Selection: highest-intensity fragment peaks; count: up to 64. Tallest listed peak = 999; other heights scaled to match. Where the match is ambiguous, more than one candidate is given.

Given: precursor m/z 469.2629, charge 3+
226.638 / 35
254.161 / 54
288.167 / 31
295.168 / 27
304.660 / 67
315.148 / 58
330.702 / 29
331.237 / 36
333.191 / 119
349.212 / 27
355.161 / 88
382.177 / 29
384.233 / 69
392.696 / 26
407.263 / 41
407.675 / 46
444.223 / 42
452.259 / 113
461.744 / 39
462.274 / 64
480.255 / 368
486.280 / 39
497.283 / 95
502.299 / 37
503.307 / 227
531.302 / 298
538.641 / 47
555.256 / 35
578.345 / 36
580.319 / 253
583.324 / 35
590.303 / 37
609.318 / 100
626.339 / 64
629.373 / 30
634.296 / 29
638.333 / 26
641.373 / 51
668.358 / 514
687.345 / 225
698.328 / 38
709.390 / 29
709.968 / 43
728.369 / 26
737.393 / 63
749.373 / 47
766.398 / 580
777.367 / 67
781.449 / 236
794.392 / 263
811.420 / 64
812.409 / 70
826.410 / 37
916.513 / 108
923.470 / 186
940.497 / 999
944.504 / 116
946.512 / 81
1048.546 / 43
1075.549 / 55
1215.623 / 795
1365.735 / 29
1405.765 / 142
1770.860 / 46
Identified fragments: y3 +ALK 331.24, y4 +M 462.27, b3 +RLN 384.23, b4 +F 531.30, b5 +H 668.36, b6 +L 781.45, b7 +Y 944.50, b8 +M 1075.55, y5-NH3++ 304.66, a4 503.31, a7 916.51, precursor 1405.77
Top hit: RLNFHLYMALK (prob. 0.99)
Molecular formula: C66H104N18O14S
Precursor error: -2.2 ppm
Intensity explained: 25%
Backbone bonds with an ion: 6 of 10
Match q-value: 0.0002
From protein: Bystin (Bysl, O54825)
Position in protein: 266-276
Precursor neutral mass: 1404.767 Da

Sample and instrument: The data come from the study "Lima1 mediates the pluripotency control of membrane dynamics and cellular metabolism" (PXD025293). The sample analysed here came from Mus musculus. Sample details: treatment: proximity-dependent biotinylation of Lima1 interactors; extract: anti-biotin antibody enrichment of biotinylated peptides. Proteolytic enzyme: trypsin. The mass spectrometer used for acquisition was timsTOF Pro. Peaks come from MaxQuant's processed lists, in which most multiply charged fragments are given as 1+.